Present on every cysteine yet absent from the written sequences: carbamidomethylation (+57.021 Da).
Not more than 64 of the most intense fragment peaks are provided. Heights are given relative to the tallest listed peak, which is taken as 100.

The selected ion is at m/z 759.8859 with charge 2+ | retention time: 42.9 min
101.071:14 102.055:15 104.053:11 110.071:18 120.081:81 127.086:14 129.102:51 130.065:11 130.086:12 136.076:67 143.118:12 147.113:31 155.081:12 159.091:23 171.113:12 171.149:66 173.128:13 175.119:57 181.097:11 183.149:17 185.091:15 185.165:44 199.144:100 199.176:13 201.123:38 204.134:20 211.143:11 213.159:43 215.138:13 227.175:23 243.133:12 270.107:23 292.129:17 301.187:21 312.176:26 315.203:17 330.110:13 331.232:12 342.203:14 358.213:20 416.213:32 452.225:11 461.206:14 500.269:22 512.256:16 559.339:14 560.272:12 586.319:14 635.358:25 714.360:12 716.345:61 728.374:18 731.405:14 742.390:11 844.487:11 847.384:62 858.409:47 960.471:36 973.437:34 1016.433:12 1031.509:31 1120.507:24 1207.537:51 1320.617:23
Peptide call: VVISFDGSYVNYR - confident
Mass error: +3.8 ppm
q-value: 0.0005
Neutral mass: 1517.757 Da
Matched peaks:
ion	m/z
b2	199.144
imm(F)	120.081
imm(Y)	136.076
a2	171.149
y1	175.119
y10	1207.537
y7	858.409
y8	973.437
y9	1120.507
y11	1320.617
y5	714.360
y3	452.225

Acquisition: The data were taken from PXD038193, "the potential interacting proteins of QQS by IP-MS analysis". Biological source: Arabidopsis thaliana. Experimental condition: material: anthers; time: flower stage 12-15; genotype: QQS overexpression (35S:QQS-Flag); extract: anti-FLAG immunoprecipitation. For digestion, trypsin was used. Instrument: LTQ (fragmentation by HCD).